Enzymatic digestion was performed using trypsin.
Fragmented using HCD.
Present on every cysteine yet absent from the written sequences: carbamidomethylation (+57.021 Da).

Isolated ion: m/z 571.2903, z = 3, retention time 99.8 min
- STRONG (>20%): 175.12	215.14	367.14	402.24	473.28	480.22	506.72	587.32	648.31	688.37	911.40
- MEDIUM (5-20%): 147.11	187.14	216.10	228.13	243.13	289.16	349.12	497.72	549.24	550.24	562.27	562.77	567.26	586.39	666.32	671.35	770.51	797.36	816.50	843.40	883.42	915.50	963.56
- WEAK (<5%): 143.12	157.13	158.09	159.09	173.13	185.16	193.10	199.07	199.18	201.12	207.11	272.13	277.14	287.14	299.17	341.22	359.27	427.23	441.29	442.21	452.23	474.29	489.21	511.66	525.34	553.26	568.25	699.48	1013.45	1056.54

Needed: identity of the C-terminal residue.
Arginine, written R.

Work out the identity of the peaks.
* 158.09 = y1-NH3
* 173.13 = internal IS-CO
* 175.12 = y1
* 187.14 = internal IT-CO
* 201.12 = internal IS
* 215.14 = internal IT
* 216.10 = internal TN
* 228.13 = internal IN
* 272.13 = y2-NH3
* 287.14 = internal TNA
* 289.16 = y2
* 299.17 = internal NAI
* 349.12 = b3-H2O
* 367.14 = b3
* 402.24 = y3
* 452.23 = a4
* 473.28 = y4
* 480.22 = b4
* 549.24 = b5-H2O
* 567.26 = b5
* 587.32 = y5
* 648.31 = b6-H2O
* 666.32 = b6
* 671.35 = y6-NH3
* 688.37 = y6
* 797.36 = b7
* 911.40 = b9
* 915.50 = y9

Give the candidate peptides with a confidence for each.
1. DNHISVMGGITNAINR (secure, 99%)